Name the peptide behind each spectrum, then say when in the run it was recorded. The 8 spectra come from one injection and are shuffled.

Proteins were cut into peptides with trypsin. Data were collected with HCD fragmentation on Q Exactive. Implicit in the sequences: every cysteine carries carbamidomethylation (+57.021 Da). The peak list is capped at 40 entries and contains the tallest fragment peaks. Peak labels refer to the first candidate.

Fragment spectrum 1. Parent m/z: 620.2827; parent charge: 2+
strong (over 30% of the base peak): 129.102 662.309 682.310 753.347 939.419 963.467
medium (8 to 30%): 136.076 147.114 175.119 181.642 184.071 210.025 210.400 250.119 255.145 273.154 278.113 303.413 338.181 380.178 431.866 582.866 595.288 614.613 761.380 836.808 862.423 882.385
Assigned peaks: 175.119 is y1, 338.181 is y2, 595.288 is y5, 682.310 is y6, 753.347 is y7, 882.385 is y8, 939.419 is y9, 184.071 is b3-H2O, 136.076 is immonium Y
Interpretation: GSGVGEASGAEYR
ID confidence: 99%
Other candidates: none
Retention time: 29.4 min

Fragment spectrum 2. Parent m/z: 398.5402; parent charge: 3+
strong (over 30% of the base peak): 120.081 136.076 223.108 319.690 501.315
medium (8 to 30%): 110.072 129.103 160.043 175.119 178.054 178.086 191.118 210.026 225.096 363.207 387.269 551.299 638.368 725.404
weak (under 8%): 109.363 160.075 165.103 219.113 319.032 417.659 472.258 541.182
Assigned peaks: 175.119 is y1, 387.269 is y3, 501.315 is y4, 638.368 is y5, 319.690 is y5++, 725.404 is y6, 363.207 is y6++, 472.258 is y8++, 223.108 is a2, 191.118 is int FA-CO, 219.113 is int FA, 225.096 is int SH, 110.072 is immonium H, 120.081 is immonium F, 136.076 is immonium Y
Interpretation: SYFASHNLVR
ID confidence: 99%
Other candidates: none
Retention time: 34.6 min

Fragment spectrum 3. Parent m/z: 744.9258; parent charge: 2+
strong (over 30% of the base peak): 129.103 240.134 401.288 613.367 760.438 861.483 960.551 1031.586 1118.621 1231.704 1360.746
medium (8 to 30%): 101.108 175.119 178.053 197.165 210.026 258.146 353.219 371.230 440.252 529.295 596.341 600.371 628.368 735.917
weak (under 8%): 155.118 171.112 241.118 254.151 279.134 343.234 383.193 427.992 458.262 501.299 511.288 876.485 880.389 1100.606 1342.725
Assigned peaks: 175.119 is y1, 401.288 is y3, 613.367 is y5, 760.438 is y6, 861.483 is y7, 960.551 is y8, 1031.586 is y9, 1118.621 is y10, 1231.704 is y11, 1360.746 is y12, 258.146 is b2, 371.230 is b3, 458.262 is b4, 529.295 is b5, 628.368 is b6, 876.485 is b8, 596.341 is y5-NH3, 1100.606 is y10-H2O, 240.134 is b2-H2O, 241.118 is b2-NH3, 353.219 is b3-H2O, 440.252 is b4-H2O, 511.288 is b5-H2O, 101.108 is a1, 343.234 is a3, 600.371 is a6, 735.917 is parent-H2O++, 171.112 is int AV
Interpretation: KELSAVTFPDIIR
ID confidence: 99%
Other candidates: none
Retention time: 48.9 min

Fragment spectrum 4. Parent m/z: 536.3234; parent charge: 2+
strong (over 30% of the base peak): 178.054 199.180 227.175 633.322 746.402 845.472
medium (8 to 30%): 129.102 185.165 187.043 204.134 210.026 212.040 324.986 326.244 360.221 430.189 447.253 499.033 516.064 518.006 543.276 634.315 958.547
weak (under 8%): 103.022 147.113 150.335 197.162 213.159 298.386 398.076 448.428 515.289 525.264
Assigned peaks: 147.113 is y1, 204.134 is y2, 360.221 is y4, 447.253 is y5, 633.322 is y7, 746.402 is y8, 845.472 is y9, 958.547 is y10, 227.175 is b2, 326.244 is b3, 129.102 is y1-H2O, 199.180 is a2, 185.165 is int LV-CO, 213.159 is int LV
Interpretation: ILVIGESGVGK
ID confidence: 99%
Other candidates: none
Retention time: 42.8 min

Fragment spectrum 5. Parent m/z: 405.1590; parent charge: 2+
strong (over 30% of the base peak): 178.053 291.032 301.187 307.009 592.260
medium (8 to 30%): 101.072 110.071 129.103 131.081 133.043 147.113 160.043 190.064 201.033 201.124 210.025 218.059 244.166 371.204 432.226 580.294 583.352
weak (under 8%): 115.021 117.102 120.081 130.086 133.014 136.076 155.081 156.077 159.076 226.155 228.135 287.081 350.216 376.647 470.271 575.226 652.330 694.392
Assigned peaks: 147.113 is y1, 244.166 is y2, 301.187 is y3, 432.226 is y4, 592.260 is y5, 376.647 is y6++, 218.059 is b2, 129.103 is y1-H2O, 130.086 is y1-NH3, 226.155 is y2-H2O, 575.226 is y5-NH3, 190.064 is a2, 133.043 is immonium C(cam)
Interpretation: GCCMGPK
ID confidence: 99%
Other candidates: none
Retention time: 25.0 min

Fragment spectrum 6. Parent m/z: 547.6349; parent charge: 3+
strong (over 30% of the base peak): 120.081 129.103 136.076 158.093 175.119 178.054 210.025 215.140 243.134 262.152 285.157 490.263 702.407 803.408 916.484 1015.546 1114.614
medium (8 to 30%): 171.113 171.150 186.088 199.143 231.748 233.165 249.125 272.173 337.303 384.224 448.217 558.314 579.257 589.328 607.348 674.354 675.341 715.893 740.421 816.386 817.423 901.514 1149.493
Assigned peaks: 175.119 is y1, 674.354 is y5, 803.408 is y6, 916.484 is y7, 1015.546 is y8, 1114.614 is y9, 607.348 is y10++, 243.134 is b2, 158.093 is y1-NH3, 215.140 is a2, 285.157 is int NAV, 384.224 is int NAVV
Interpretation: LENAVVVLENEQKR
ID confidence: 99%
Other candidates: none
Retention time: 40.6 min

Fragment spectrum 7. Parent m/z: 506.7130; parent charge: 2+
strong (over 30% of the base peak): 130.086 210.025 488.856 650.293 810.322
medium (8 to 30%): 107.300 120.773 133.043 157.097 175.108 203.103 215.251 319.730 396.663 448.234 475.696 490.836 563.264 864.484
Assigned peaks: 448.234 is y3, 563.264 is y4, 650.293 is y5, 810.322 is y6, 203.103 is b2, 396.663 is y6-H2O++, 175.108 is a2, 133.043 is immonium C(cam)
Interpretation: TTCSDCIR
ID confidence: 98%
Other candidates: none
Retention time: 25.9 min

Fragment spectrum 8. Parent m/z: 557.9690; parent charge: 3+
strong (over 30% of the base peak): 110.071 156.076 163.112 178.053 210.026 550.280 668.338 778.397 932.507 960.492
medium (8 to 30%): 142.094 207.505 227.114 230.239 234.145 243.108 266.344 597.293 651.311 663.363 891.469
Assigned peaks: 234.145 is y2, 550.280 is y5, 663.363 is y6, 778.397 is y7, 891.469 is y8, 243.108 is b2, 597.293 is b6, 668.338 is b7, 651.311 is b7-NH3
Interpretation: QNPSIGAIIDLTNTSK
ID confidence: 99%
Other candidates: none
Retention time: 53.9 min